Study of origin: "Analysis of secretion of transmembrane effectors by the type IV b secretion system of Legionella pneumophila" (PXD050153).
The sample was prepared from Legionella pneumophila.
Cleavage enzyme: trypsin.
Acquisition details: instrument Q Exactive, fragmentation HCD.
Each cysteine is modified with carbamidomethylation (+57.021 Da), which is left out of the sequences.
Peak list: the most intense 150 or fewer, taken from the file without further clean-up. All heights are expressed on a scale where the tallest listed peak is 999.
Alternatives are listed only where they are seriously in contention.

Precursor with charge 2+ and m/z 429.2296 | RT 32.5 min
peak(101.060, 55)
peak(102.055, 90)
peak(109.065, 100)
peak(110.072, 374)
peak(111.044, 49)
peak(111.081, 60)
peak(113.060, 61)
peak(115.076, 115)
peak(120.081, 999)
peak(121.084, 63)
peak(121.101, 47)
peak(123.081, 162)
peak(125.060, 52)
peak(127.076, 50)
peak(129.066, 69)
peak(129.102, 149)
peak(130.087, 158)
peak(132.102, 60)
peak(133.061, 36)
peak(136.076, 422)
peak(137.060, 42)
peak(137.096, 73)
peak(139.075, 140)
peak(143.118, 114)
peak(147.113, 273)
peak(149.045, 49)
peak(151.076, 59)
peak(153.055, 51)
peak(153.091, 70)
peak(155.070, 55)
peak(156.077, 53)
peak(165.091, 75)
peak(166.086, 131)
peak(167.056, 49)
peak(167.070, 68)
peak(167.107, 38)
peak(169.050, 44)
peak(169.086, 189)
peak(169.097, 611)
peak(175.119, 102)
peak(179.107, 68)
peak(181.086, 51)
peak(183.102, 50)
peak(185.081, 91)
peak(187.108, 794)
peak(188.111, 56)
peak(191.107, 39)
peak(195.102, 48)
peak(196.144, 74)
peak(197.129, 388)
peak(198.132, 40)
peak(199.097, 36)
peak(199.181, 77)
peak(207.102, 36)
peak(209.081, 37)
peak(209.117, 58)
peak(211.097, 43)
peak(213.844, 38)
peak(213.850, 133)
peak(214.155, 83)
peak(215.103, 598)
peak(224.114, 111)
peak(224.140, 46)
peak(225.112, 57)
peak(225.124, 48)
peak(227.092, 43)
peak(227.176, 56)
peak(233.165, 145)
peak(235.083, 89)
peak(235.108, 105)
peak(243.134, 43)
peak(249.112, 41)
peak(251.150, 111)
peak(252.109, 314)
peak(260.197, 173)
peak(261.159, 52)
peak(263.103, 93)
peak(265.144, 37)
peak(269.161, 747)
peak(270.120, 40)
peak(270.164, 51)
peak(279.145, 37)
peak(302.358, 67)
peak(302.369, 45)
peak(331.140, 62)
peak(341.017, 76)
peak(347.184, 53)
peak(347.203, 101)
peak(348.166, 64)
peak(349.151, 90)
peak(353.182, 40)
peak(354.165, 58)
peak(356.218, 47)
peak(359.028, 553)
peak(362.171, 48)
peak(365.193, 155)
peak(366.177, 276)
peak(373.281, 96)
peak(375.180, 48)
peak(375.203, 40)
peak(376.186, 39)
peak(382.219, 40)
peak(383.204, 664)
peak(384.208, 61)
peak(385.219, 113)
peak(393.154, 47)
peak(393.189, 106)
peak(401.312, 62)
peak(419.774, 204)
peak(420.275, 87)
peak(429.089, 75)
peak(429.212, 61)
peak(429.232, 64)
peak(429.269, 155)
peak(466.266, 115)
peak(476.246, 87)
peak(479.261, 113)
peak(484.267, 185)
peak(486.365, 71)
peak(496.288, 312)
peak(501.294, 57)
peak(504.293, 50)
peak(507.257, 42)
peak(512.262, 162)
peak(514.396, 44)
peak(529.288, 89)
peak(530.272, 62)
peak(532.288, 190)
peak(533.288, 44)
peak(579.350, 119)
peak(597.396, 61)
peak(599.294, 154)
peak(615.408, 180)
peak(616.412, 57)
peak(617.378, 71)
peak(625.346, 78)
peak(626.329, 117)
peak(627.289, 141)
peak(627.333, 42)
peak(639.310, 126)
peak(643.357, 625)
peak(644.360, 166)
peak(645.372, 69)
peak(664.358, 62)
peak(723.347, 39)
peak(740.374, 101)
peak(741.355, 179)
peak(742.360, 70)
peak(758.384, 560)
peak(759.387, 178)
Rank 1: VDFINHL, 99%
Theoretical neutral mass: 856.4443 Da; Intensity explained: 41%; Measured neutral mass: 856.445 Da
Peak annotations:
132.102: y1
269.161: y2
383.204: y3
496.288: y4
643.357: y5
758.384: y6
215.103: b2
362.171: b3
251.150: y2-H2O
365.193: y3-H2O
366.177: y3-NH3
479.261: y4-NH3
626.329: y5-NH3
740.374: y6-H2O
741.355: y6-NH3
187.108: a2
429.232: precursor(2+)
375.203: internal-FIN
376.186: internal-DFI
512.262: internal-FINH
110.072: imm(H)
120.081: imm(F)
121.084: imm(F) 13C
188.111: a2 13C
270.164: y2 13C
384.208: y3 13C
627.333: y5-NH3 13C
644.360: y5 13C
742.360: y6-NH3 13C
759.387: y6 13C